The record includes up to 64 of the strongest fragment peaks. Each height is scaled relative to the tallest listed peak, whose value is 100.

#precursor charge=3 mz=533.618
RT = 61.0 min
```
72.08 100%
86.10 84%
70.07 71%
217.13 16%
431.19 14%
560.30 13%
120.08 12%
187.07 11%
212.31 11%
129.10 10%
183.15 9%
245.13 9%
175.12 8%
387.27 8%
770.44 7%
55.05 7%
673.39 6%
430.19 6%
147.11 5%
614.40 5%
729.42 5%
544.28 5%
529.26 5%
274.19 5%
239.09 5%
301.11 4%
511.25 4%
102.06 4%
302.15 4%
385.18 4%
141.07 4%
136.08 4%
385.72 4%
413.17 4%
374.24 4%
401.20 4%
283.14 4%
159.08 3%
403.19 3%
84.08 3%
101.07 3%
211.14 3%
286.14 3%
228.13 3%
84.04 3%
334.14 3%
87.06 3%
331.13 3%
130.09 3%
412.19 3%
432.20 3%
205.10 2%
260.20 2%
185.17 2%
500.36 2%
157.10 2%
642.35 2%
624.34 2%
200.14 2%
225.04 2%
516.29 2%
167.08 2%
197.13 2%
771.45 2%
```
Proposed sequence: ADVPFGELPLGENLK
Estimated probability: 85%
Lower-ranked matches: -
Modifications: none; Intensity explained: 78%; Organism: Fructobacillus tropaeoli; Precursor neutral mass: 1597.832 Da; Peptide ends: one end was not made by the enzyme; Order not fixed by the main ion series: A1-D2, P4-L8, G11-E12
Explained peaks:
```
72.08 100% immonium V
86.10 84% immonium L/I
70.07 71% immonium P
217.13 16% PF-CO internal
431.19 14% PFGE internal
560.30 13% y5
120.08 12% immonium F
187.07 11% b2
212.31 11% n/a
129.10 10% y1-H2O
183.15 9% LP-CO internal
245.13 9% PF internal
175.12 8% n/a
387.27 8% n/a
770.44 7% y7
55.05 7% n/a
673.39 6% y6
430.19 6% n/a
147.11 5% y1
614.40 5% n/a
729.42 5% n/a
544.28 5% PFGEL internal
529.26 5% n/a
274.19 5% n/a
239.09 5% n/a
301.11 4% GEN internal
511.25 4% PLGEN internal
102.06 4% immonium E
302.15 4% PFG internal
385.18 4% n/a
141.07 4% n/a
136.08 4% n/a
385.72 4% y7(2+)
413.17 4% n/a
374.24 4% y3
401.20 4% n/a
283.14 4% n/a
159.08 3% a2
403.19 3% n/a
84.08 3% immonium K-NH3
101.07 3% n/a
211.14 3% LP internal
286.14 3% b3
228.13 3% NL internal
84.04 3% immonium E-H2O
334.14 3% FGE internal
87.06 3% immonium N
331.13 3% n/a
130.09 3% y1-NH3
412.19 3% n/a
432.20 3% n/a
205.10 2% FG internal
260.20 2% y2
185.17 2% n/a
500.36 2% n/a
157.10 2% n/a
642.35 2% n/a
624.34 2% n/a
200.14 2% NL-CO internal
225.04 2% n/a
516.29 2% n/a
167.08 2% n/a
197.13 2% VP internal
771.45 2% n/a
```

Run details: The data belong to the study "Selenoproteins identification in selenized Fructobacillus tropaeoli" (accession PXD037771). Derived from Fructobacillus tropaeoli. Recorded for this sample: strain: CRL 2034; material: cell-free extract; medium: MRSf; time: 24 h growth; extract: size-exclusion chromatography selenium peak fraction, trypsin digest. The enzyme used for digestion was trypsin. Recorded with HCD fragmentation (instrument: Q Exactive HF).